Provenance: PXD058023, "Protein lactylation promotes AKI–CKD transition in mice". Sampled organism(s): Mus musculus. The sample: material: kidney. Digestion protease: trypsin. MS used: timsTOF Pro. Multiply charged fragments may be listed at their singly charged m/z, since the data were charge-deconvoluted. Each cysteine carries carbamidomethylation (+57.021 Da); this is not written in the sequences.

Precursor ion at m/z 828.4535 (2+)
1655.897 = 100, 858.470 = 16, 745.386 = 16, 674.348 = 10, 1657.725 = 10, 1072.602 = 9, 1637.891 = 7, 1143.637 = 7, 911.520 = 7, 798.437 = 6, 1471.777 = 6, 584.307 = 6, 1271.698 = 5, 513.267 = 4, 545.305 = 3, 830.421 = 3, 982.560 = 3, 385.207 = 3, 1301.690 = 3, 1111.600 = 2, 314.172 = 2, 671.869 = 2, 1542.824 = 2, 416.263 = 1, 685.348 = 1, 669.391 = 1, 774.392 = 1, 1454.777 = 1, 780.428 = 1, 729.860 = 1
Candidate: IAEAQAK(hib)LAEEQLR (high, 90%)
PTMs: hydroxyisobutyrylation on K7 | Theoretical neutral mass: 1654.8890 Da | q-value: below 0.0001 | From protein: Arginine and glutamate-rich protein 1 (Arglu1, Q3UL36) | Protein positions: 210-223 | Protein's organism: Mus musculus | Observed mass: 1654.892 Da
What each peak is:
1655.897 = 100 prec, 858.470 = 16 y7, 745.386 = 16 y6, 674.348 = 10 y5, 1657.725 = 10 n/a, 1072.602 = 9 y8, 1637.891 = 7 n/a, 1143.637 = 7 y9, 911.520 = 7 b8, 798.437 = 6 b7, 1471.777 = 6 y12, 584.307 = 6 b6, 1271.698 = 5 y10, 513.267 = 4 b5, 545.305 = 3 y4, 830.421 = 3 n/a, 982.560 = 3 b9, 385.207 = 3 b4, 1301.690 = 3 n/a, 1111.600 = 2 b10, 314.172 = 2 b3, 671.869 = 2 y11++, 1542.824 = 2 y13, 416.263 = 1 y3, 685.348 = 1 n/a, 669.391 = 1 n/a, 774.392 = 1 n/a, 1454.777 = 1 n/a, 780.428 = 1 b7-H2O, 729.860 = 1 n/a